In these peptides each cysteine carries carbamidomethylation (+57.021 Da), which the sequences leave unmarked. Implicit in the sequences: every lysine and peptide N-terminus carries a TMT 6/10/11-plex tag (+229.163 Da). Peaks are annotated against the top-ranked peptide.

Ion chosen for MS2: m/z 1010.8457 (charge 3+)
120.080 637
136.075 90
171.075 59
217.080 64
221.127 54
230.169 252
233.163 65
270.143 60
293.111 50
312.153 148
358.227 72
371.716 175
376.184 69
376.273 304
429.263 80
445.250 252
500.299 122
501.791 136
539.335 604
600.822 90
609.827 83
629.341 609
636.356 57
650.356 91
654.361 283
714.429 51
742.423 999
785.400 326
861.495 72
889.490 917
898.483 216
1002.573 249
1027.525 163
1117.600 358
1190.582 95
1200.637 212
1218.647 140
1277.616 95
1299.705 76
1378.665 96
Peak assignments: b5 742.42 | b6 889.49 | immonium F 120.08 | b4 629.34 | y2 539.34 | b8 1117.60 | y4 785.40 | y1 376.27 | y3 654.36 | cleaved tag 230.17 | b7 1002.57 | y5 898.48 | b9-H2O 1200.64 | y6 1027.53 | b9 1218.65 | b3 500.30 | y9 1378.67 | y8 1277.62 | y7 1190.58 | immonium Y 136.08 | b2 429.26 | b10-H2O 1299.71 | a6 861.50 | b1 358.23 | internal FLD 376.18 | internal DT 217.08 | y3-H2O 636.36 | a5 714.43 | internal YE 293.11
Suggested sequence: QAAELFLDTVSTFTSYELMDYK 0.99
Calculated mass: 3029.5349 Da; Precursor error: -6.5 ppm; Intensity explained: 86%; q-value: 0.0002; Order not fixed by the main ion series: V10-F13

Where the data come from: Digestion protease: trypsin. MS/MS fragmentation: HCD.